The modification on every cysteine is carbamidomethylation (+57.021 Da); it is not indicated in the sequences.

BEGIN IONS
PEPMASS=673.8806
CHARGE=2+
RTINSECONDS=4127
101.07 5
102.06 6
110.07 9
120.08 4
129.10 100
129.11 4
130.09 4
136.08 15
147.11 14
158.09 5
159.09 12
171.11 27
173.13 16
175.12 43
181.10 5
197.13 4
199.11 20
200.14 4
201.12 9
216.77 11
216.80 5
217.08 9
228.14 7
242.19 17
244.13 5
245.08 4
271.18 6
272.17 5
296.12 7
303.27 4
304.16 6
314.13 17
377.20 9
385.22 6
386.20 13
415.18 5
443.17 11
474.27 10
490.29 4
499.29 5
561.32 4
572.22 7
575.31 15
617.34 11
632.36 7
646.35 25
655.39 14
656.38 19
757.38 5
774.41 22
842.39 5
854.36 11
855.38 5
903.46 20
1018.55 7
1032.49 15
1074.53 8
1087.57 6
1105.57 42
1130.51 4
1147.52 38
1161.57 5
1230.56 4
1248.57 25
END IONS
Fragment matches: 102.06: Imm-E | 129.10: y1-H2O | 130.09: y1-NH3 | 147.11: y1 | 242.19: b2 | 377.20: y3 | 490.29: y4 | 561.32: y5 | 617.34: y12++ | 632.36: y6 | 1018.55: y10 | 1087.57: y11-H2O | 1105.57: y11
Peptide: LKSDGTIAAITEK (99%)
Calculated monoisotopic mass: 1345.7453 Da; Precursor error: +1.0 ppm; Matched intensity: 29%; Bond coverage: 8 of 12; Protein: Sodium- and chloride-dependent GABA transporter 3 (SLC6A11, P48066); Protein's organism: Homo sapiens

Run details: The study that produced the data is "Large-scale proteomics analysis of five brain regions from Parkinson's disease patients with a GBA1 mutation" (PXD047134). Organism of origin: Homo sapiens. Sample conditions: material: brain tissue; clinical group: idiopathic Parkinson's disease. Digestion protease: trypsin. Recorded with HCD fragmentation (instrument: Q Exactive HF).